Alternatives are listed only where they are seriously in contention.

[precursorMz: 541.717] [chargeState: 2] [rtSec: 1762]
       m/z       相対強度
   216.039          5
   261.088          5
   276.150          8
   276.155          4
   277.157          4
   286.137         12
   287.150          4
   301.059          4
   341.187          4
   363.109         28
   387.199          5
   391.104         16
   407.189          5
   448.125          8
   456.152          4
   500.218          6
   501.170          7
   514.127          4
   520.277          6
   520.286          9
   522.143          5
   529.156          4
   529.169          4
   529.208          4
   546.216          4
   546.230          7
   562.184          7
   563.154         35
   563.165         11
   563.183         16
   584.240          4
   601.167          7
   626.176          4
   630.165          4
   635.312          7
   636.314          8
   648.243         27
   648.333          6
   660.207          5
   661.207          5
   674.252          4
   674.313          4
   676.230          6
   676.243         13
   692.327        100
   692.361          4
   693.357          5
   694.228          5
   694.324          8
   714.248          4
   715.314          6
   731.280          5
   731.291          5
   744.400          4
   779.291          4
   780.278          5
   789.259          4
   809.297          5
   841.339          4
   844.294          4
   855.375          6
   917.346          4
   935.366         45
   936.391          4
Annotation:
m/z 276.16: y2
m/z 407.19: y3
m/z 520.28: y4
m/z 635.31: y5
m/z 692.33: y6
m/z 935.37: y7
m/z 391.10: b2
m/z 448.13: b3
m/z 563.15: b4
m/z 676.24: b5
m/z 674.31: y6-H2O
m/z 917.35: y7-H2O
m/z 789.26: b6-H2O
m/z 363.11: a2
m/z 648.24: a5
m/z 261.09: internal ME
m/z 286.14: internal GDL
m/z 301.06: internal Y(ph)G
m/z 529.17: internal Y(ph)GDL
m/z 216.04: Imm-Y(ph)
Top hit: FY(ph)GDLMEK, probability 99%
Formula: C46H68N9O17PS
Intensity explained: 58%
Cleavages seen: 6 of 7
Taxon: Homo sapiens
Observed mass: 1081.419 Da
Order not shown by the fragments: E7-K8

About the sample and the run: This one is from Homo sapiens. Recorded for this sample: strain: HEK293T; material: cell lysate; extract: TiO2 phosphopeptide enrichment. The proteins had been digested by trypsin.